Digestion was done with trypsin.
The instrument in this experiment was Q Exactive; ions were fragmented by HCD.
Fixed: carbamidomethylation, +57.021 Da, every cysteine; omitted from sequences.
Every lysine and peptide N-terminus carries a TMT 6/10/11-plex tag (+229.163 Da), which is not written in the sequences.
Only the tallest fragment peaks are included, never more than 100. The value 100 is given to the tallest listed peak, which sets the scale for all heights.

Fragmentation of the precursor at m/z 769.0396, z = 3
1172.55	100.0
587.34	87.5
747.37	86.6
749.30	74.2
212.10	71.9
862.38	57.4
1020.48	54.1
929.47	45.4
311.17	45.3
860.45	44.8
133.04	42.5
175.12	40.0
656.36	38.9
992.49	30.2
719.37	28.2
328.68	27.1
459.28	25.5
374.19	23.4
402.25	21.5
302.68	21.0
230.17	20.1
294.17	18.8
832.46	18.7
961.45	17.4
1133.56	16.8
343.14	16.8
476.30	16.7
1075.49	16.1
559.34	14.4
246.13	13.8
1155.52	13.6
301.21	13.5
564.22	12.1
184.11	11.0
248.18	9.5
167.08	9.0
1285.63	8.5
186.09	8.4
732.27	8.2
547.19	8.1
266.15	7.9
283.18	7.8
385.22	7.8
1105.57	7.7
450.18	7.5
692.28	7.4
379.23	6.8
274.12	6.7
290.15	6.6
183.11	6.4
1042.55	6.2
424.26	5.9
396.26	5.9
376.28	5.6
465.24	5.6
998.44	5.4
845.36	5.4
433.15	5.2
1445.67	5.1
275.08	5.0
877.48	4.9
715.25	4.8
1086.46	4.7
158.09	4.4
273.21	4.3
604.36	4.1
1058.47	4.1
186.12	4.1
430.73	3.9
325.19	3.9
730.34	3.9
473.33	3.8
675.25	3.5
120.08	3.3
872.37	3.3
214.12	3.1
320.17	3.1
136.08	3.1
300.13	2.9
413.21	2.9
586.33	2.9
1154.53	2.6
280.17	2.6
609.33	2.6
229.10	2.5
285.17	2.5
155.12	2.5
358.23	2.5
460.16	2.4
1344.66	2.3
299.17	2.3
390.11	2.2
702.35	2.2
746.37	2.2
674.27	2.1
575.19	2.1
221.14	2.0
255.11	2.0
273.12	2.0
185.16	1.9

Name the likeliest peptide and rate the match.
  ATGQCLCLPNVIGQNCDR (99%)

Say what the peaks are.
175.12: y(1)+
290.15: y(2)+
450.18: y(3)+
564.22: y(4)+
692.28: y(5)+
749.30: y(6)+
862.38: y(7)+
961.45: y(8)+
1075.49: y(9)+
1172.55: y(10)+
1285.63: y(11)+
1445.67: y(12)+
301.21: b(1)+
402.25: b(2)+
459.28: b(3)+
587.34: b(4)+
747.37: b(5)+
860.45: b(6)+
1020.48: b(7)+
1133.56: b(8)+
1344.66: b(10)+
158.09: y(1)-NH3+
273.12: y(2)-NH3+
433.15: y(3)-NH3+
547.19: y(4)-NH3+
674.27: y(5)-H2O+
675.25: y(5)-NH3+
732.27: y(6)-NH3+
845.36: y(7)-NH3+
1058.47: y(9)-NH3+
1154.53: y(10)-H2O+
1155.52: y(10)-NH3+
730.34: b(5)-NH3+
273.21: a(1)+
559.34: a(4)+
719.37: a(5)+
832.46: a(6)+
992.49: a(7)+
1105.57: a(8)+
184.11: PN-CO internal
186.09: GQ internal
186.12: NV-CO internal
212.10: PN internal
214.12: NV internal
246.13: CL-CO internal
274.12: CL internal
275.08: NC internal
299.17: IGQ internal
300.13: GQN internal
311.17: PNV internal
325.19: LPN internal
390.11: NCD internal
413.21: IGQN internal
424.26: LPNV internal
460.16: GQNC internal
609.33: PNVIGQ internal
133.04: imm C(cam)
230.17: whole tag

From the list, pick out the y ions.
y1, y2, y3, y4, y5, y6, y7, y8, y9, y10, y11 and y12.

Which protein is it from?
Laminin subunit beta-1 (LAMB1, P07942), residues 1050 to 1067.